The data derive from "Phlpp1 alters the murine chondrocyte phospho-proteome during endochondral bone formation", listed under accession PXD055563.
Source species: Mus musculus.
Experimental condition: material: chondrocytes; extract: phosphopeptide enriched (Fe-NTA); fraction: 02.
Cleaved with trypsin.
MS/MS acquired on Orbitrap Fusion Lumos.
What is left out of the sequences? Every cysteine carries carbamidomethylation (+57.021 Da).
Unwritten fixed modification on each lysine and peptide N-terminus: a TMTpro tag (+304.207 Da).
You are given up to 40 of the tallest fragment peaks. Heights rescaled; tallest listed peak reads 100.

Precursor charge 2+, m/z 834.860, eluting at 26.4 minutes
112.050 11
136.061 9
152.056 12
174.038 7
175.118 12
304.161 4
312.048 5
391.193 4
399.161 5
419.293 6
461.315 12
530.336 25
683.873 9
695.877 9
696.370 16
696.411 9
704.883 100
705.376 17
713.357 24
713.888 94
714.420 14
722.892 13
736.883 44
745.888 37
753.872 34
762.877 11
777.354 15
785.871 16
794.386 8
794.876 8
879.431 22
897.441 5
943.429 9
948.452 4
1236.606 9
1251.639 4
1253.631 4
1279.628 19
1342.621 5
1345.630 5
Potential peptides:
#1 RS[+79.9663]PS[+79.9663]PAAM[+15.9949]SER (0.95)
Chemical formula: C55[13C]7H108N18[15N]2O27P2S
Bonds covered: 5 of 10
Protein's organism: Mus musculus
Observed mass: 1667.705 Da
Order not fixed by the main ion series: S2-S4, P5-M8
Explained peaks: 530.336 (b(2)-H3PO4), 713.357 (y(7)-CH4SO), 785.871 (prec-H3PO4++), 777.354 (y(7)), 175.118 (y(1)), 461.315 (b(1)), 943.429 (y(9)-H3PO4), 794.386 (b(4)-H3PO4), 391.193 (y(3)), 304.161 (y(2))